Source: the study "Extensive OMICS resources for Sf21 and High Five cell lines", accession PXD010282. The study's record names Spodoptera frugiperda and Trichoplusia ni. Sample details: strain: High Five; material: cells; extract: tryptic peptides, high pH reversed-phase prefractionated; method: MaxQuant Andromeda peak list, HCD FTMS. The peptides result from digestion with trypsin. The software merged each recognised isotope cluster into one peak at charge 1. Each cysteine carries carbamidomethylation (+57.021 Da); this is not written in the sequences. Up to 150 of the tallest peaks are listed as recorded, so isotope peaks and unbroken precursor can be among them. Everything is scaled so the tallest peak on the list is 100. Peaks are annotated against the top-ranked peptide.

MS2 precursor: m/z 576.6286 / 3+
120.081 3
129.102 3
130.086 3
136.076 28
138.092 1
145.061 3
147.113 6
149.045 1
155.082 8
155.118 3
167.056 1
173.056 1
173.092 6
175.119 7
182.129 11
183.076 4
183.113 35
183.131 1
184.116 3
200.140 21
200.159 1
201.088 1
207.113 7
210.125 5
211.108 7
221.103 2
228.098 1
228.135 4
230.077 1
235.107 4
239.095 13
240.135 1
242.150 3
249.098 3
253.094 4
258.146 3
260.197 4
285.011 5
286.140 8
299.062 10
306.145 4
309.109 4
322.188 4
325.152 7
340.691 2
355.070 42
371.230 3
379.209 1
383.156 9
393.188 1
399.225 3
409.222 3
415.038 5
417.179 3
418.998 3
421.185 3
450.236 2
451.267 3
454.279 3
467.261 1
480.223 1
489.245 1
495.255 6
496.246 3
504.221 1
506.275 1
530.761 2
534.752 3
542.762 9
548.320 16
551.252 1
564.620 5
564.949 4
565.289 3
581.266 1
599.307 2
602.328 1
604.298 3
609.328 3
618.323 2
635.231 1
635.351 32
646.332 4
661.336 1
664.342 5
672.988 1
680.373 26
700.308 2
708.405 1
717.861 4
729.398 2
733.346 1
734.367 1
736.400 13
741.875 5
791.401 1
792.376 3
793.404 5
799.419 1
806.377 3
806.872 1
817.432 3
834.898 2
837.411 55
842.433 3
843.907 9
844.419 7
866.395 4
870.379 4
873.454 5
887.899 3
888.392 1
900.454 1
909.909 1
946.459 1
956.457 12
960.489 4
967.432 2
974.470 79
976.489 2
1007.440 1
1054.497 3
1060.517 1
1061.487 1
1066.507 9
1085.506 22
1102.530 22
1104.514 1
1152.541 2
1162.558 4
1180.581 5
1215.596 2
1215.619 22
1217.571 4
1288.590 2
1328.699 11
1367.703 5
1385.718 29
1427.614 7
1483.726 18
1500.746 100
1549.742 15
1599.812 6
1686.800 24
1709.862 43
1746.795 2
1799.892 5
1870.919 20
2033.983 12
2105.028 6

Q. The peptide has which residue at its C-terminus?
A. Arginine, symbol R.

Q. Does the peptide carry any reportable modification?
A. Yes, the peptide has deamidation on N3.

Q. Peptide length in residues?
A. Length: 15 residues.

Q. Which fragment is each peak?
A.
175.119 y1 +R
451.267 y3 +YI
548.320 y4 +P
635.351 y5 +S
837.411 y7 +SD
974.470 y8 +H
1102.530 y9 +Q
1215.619 y10 +L
1328.699 y11 +L
1385.718 y12 +G
1500.746 y13 +N[Deamidated]
1599.812 y14 +V
228.135 b2 +QV
618.323 y5-NH3
733.346 y6-NH3
956.457 y8-H2O
1085.506 y9-NH3
542.762 y9-H2O^2
599.307 y10-H2O^2
1367.703 y12-H2O
1483.726 y13-NH3
741.875 y13-H2O^2
791.401 y14-H2O^2
210.125 b2-H2O
211.108 b2-NH3
325.152 b3-H2O
383.156 b4-NH3
495.255 b5-H2O
609.328 b6-NH3
736.400 b7-H2O
873.454 b8-H2O
960.489 b9-H2O
1162.558 b11-H2O
200.140 a2
145.061 int. N[Deamidated]G-CO
173.056 int. N[Deamidated]G
242.150 int. LQ
286.140 int. N[Deamidated]GL
379.209 int. LQH
399.225 int. N[Deamidated]GLL
136.076 imm(Y)

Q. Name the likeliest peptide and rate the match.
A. QVN[Deamidated]GLLQHSDSPYIR (confidence 0.98)

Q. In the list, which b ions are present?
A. b2.

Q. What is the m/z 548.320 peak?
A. m/z 548.320 corresponds to y4, i.e. the last 4 residues (PYIR), charge 1+.